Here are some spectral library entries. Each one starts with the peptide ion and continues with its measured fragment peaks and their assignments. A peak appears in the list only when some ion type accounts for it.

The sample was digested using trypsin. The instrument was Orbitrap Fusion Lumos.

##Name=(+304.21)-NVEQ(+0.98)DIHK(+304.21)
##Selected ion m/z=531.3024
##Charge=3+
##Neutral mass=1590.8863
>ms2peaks
110.071  53 "imm(H)" / 251.150  8 "internal IH" / 294.693  77 "y2++" / 305.215  10 "cleaved tag" / 419.259  24 "b1" / 451.319  100 "y1" /
490.330  10 "a2" / 518.326  24 "b2" / 525.298  15 "p-H2O+++" / 588.378  55 "y2" / 647.368  24 "b3" / 701.461  7 "y3" /
776.410  18 "b4" / 891.438  100 "b5" / 1004.520  21 "b6"
Estimated probability: 0.99

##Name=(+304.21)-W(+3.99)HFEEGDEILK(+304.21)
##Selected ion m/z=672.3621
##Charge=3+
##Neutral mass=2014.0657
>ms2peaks
277.117  7 "internal FE" / 302.098  10 "internal EGD" / 307.672  14 "b2-H2O++" / 316.676  38 "b2++" / 390.212  25 "b3++" / 451.319  99 "y1" /
454.732  53 "b4++" / 495.287  27 "b1" / 519.252  13 "b5++" / 547.763  8 "b6++" / 564.403  100 "y2" / 596.270  8 "b7-H2O++" /
605.277  83 "b7++" / 632.347  47 "b2" / 669.798  30 "b8++" / 670.298  48 "b8++ isotope" / 677.488  19 "y3" / 779.418  13 "b3" /
978.579  13 "y6"
Estimated probability: 0.90

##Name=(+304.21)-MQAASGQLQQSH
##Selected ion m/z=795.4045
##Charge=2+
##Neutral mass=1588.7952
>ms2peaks
156.077  79 "y1" / 243.109  49 "y2" / 436.254  41 "b1" / 482.200  40 "y4-NH3" / 536.318  21 "a2" / 564.314  53 "b2" /
635.349  52 "b3" / 706.389  75 "b4" / 793.422  37 "b5" / 978.499  100 "b7" / 1091.583  41 "b8"
Estimated probability: 0.99